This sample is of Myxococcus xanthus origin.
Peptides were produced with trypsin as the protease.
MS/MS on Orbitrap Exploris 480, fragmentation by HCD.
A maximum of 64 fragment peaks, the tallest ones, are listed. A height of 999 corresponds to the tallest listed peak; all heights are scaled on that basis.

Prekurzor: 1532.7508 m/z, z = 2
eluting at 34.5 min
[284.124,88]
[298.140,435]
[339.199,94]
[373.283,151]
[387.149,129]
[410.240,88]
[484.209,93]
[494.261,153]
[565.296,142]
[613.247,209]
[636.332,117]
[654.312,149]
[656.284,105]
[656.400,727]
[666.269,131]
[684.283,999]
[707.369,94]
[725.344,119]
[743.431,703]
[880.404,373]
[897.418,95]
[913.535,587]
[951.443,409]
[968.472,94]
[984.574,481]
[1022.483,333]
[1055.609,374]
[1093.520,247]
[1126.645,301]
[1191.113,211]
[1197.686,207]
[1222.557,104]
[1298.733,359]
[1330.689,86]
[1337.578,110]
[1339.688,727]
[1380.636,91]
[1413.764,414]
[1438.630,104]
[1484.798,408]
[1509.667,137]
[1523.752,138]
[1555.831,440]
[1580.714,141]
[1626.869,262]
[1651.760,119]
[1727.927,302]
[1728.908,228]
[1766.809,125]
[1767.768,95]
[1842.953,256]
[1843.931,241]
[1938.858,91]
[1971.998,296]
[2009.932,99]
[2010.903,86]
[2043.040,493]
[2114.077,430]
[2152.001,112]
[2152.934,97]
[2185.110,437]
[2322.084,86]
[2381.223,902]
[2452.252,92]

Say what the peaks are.
284.124 = internal GEP; 298.140 = internal PEA; 373.283 = y3; 387.149 = b4; 410.240 = internal PVAAA; 484.209 = b5; 494.261 = internal PEAPV; 565.296 = internal PEAPVA; 613.247 = b6; 656.400 = y6; 666.269 = b7-H2O; 684.283 = b7; 743.431 = y7; 880.404 = b9; 913.535 = y9; 951.443 = b10; 984.574 = y10; 1022.483 = b11; 1055.609 = y11; 1093.520 = b12; 1126.645 = y12; 1191.113 = y26²⁺; 1197.686 = y13; 1222.557 = b13; 1298.733 = y14; 1330.689 = y29-H2O²⁺; 1337.578 = b14; 1339.688 = y29²⁺; 1413.764 = y15; 1438.630 = b15; 1484.798 = y16; 1509.667 = b16; 1523.752 = parent-H2O²⁺; 1555.831 = y17; 1580.714 = b17; 1626.869 = y18; 1651.760 = b18; 1727.927 = y19; 1842.953 = y20; 1938.858 = b21; 1971.998 = y21; 2043.040 = y22; 2114.077 = y23; 2152.001 = b24; 2185.110 = y24; 2322.084 = b26; 2381.223 = y26; 2452.252 = y27

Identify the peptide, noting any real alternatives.
1. AEGEPEAPVAAAEDTAAADTAAAAGLSPADLLK | 99%

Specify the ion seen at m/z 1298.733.
At m/z 1298.733: y14, corresponding to the last 14 residues (TAAAAGLSPADLLK), charge 1+.

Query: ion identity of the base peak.
Identity of m/z 684.283: b7 - the first 7 residues (AEGEPEA), charge 1+.